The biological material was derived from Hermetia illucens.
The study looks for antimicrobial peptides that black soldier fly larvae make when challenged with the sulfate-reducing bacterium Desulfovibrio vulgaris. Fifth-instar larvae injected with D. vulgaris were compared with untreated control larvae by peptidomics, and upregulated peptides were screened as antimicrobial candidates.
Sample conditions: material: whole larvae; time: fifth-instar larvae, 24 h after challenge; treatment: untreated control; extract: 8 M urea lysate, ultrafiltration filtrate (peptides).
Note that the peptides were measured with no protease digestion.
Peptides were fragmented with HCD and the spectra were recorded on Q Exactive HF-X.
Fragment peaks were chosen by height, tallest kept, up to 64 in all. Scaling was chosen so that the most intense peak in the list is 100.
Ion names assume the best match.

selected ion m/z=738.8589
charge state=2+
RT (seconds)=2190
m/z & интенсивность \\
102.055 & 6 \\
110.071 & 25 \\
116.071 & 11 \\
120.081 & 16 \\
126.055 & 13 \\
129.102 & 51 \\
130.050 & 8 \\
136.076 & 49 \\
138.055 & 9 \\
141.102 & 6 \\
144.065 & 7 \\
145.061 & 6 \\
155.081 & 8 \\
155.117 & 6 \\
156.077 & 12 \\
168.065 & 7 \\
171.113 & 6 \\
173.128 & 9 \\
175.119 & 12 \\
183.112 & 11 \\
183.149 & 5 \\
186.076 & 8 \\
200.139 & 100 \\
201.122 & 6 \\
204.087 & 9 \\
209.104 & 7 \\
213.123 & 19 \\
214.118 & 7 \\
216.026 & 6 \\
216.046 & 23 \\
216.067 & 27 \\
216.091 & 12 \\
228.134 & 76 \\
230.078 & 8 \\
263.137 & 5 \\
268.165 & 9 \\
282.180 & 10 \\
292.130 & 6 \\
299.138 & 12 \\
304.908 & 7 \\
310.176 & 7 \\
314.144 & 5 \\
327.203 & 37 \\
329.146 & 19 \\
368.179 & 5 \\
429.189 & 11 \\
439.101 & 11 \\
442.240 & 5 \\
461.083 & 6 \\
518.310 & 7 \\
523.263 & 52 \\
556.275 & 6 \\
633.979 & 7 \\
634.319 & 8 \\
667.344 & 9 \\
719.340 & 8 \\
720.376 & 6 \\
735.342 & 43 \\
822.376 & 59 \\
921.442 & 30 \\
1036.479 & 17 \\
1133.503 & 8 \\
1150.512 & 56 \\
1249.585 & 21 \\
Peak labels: y1 +R 175.119, y4 +GQY 523.263, y6 +PD 735.342, y6²⁺ 368.179, y7 +S 822.376, y8 +V 921.442, y9 +D 1036.479, y10 +N 1150.512, y11 +V 1249.585, b2 +NL 228.134, b3 +V 327.203, b5 +ND 556.275, b3-NH3 310.176, a2 200.139, internal-VN 214.118, internal-ND 230.078, internal-QY 292.130, internal-VND 329.146, immonium Y 136.076
Possible sequences:
1. NLVNDVSPDGQYR (confidence 0.99)
PTMs: none | Molecular formula: C62H97N19O23 | Explained intensity: 56% | Source protein: Uncharacterized protein (HERILL_LOCUS5472, A0A7R8UKW8) | Protein positions: 27-39 | Order not shown by the fragments: N1-L2, P8-D9, G10-Y12